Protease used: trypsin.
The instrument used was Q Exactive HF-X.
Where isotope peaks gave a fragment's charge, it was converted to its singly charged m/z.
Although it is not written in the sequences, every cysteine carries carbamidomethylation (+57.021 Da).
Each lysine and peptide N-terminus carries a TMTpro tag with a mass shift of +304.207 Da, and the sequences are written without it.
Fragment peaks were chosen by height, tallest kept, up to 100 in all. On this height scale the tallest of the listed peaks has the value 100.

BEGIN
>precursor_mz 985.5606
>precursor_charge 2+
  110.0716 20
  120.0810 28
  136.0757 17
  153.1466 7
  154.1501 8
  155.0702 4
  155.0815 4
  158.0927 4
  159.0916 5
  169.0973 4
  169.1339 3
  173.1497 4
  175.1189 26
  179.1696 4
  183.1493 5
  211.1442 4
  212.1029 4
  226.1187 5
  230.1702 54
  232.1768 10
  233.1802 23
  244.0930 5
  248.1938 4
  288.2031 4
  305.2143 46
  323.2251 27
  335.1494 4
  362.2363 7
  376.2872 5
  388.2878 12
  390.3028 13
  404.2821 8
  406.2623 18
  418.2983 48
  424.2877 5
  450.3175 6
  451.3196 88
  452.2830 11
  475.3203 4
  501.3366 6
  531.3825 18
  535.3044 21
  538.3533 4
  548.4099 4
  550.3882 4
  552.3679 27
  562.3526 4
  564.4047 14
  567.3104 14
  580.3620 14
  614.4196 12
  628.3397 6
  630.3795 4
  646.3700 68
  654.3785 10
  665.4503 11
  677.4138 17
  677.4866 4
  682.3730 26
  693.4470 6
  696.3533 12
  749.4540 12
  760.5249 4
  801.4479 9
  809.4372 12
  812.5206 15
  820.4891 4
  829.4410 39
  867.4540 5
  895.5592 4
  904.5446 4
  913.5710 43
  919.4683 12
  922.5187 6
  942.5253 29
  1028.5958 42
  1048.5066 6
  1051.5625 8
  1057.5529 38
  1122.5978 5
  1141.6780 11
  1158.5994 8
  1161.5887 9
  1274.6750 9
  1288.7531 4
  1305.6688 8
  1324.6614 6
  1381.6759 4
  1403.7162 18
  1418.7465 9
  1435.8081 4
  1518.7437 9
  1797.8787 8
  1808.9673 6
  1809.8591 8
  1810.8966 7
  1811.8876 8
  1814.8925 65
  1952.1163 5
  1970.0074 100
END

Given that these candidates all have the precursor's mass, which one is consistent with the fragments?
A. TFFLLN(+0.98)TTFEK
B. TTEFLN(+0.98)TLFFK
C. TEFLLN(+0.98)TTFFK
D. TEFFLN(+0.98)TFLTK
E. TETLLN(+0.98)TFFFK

Answer: D
Matched b and y fragment ions: 3 for A, 2 for B, 6 for C, 18 for D and 4 for E.

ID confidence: almost certain
Fragment annotation: 120.0810 is F immonium, 305.2143 is whole tag, 406.2623 is b1, 451.3196 is y1, 535.3044 is b2, 552.3679 is y2, 654.3785 is a3, 665.4503 is y3, 682.3730 is b3, 801.4479 is a4, 812.5206 is y4, 829.4410 is b4, 895.5592 is y5-H2O, 913.5710 is y5, 942.5253 is b5, 1028.5958 is y6, 1057.5529 is b6, 1141.6780 is y7, 1158.5994 is b7, 1288.7531 is y8, 1305.6688 is b8, 1418.7465 is b9, 1435.8081 is y9